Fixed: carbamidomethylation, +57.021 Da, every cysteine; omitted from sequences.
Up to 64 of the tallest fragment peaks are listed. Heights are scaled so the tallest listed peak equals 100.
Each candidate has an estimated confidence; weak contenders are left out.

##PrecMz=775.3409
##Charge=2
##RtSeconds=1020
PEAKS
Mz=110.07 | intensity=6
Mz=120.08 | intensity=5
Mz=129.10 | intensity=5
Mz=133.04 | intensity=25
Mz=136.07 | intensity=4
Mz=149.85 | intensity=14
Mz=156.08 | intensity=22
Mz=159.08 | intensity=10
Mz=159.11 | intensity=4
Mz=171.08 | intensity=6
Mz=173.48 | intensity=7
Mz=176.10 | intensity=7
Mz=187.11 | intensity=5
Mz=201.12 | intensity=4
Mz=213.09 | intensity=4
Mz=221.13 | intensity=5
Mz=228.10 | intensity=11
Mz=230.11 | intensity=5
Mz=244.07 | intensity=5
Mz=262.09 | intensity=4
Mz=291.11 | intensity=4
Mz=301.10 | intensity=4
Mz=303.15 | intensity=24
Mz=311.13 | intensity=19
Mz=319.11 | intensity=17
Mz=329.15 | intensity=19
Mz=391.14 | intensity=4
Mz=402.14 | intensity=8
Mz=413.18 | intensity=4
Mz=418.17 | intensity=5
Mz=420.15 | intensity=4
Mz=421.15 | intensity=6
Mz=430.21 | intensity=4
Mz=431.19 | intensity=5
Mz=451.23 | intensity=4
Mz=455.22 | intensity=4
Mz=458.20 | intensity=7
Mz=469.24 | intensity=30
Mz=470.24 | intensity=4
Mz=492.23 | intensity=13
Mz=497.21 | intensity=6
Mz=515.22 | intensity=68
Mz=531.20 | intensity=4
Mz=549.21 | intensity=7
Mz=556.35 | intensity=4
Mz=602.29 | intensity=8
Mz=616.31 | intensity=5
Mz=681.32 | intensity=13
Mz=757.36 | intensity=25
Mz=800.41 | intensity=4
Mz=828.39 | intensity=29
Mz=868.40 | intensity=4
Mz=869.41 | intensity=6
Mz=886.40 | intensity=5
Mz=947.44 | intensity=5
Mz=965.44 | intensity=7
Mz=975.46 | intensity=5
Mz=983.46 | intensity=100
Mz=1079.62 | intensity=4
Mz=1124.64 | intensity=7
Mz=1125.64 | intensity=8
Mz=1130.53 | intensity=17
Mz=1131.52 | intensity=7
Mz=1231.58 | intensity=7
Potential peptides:
* TGCTFPEK[GG]PDFH	99%
Modified residues: a diglycine remnant of ubiquitin on K8
Chemical formula: C68H96N18O22S
Calculated monoisotopic mass: 1548.6667 Da
Error: +0.3 ppm
Intensity explained: 71%
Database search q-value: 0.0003
From protein: Adenosine kinase (Adk, P55264)
Position in protein: 350-361
Protein's organism: Mus musculus
Neutral mass: 1548.667 Da
Ions assigned:
- 110.07: imm(H)
- 120.08: imm(F)
- 133.04: imm(C(cam))
- 156.08: y1+
- 159.08: b2+
- 213.09: internal-PD
- 244.07: internal-CT-H2O
- 262.09: internal-CT
- 291.11: a3+
- 301.10: b3-H2O+
- 303.15: y2+
- 319.11: b3+
- 402.14: b4-H2O+
- 418.17: y3+
- 420.15: b4+
- 451.23: internal-PEK[GG]-H2O
- 455.22: internal-K[GG]PD
- 469.24: internal-PEK[GG]
- 492.23: y7++
- 497.21: y4-H2O+
- 515.22: y4+
- 549.21: b5-H2O+
- 602.29: internal-K[GG]PDF
- 616.31: internal-FPEK[GG]
- 681.32: internal-PEK[GG]PD
- 757.36: y5+
- 828.39: internal-PEK[GG]PDF
- 868.40: y6-H2O+
- 886.40: y6+
- 965.44: y7-H2O+
- 983.46: y7+
- 1130.53: y8+
- 1231.58: y9+

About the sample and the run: The sample originates from Mus musculus. The study asks how FBXL6 overexpression in hepatocytes drives hepatocellular carcinoma by profiling ubiquitinated proteins. Liver tissues were compared: normal liver, tumour-adjacent tissue and HCC tumours from Fbxl6 LSL;Alb-Cre and Alb-Cre mice, with two replicates per tissue group. The sample: material: liver tissue; health: hepatocellular carcinoma. Digestion: trypsin. Fragment spectra were generated by HCD and measured on Orbitrap Fusion.